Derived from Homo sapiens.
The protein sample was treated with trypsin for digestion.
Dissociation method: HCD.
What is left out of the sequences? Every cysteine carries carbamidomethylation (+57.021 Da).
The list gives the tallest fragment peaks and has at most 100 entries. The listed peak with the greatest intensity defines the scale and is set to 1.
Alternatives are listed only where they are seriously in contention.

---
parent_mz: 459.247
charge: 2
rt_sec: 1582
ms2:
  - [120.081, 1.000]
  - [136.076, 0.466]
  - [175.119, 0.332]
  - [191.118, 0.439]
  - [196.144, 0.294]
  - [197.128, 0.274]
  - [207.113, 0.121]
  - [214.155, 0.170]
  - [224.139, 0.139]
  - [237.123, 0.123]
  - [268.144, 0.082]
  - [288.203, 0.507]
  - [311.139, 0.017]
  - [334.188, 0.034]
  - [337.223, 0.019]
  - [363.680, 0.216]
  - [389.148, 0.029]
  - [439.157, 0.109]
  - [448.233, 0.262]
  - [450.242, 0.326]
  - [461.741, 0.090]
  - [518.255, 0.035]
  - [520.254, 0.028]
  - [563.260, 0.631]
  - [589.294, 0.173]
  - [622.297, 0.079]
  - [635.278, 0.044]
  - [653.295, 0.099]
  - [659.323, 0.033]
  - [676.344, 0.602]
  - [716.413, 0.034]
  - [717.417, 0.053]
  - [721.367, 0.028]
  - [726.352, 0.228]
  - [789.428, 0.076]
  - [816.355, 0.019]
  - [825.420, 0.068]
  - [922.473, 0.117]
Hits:
1. QLIDCIR (99%)
Calculated mass: 916.4800 Da; Share of listed intensity explained: 45%; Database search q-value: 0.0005; Protein match: E3 ubiquitin-protein ligase HECTD1 (HECTD1, Q9ULT8); Residues: 365-371; Residues whose order the peaks leave open: none
Annotation: 175.119 -> y1, 288.203 -> y2, 448.233 -> y3, 563.260 -> y4, 676.344 -> y5, 789.428 -> y6, 659.323 -> y5-17, 224.139 -> b2-18, 337.223 -> b3-18, 726.352 -> b6-17, 214.155 -> a2, 450.242 -> prec-18^2, 389.148 -> internal IDC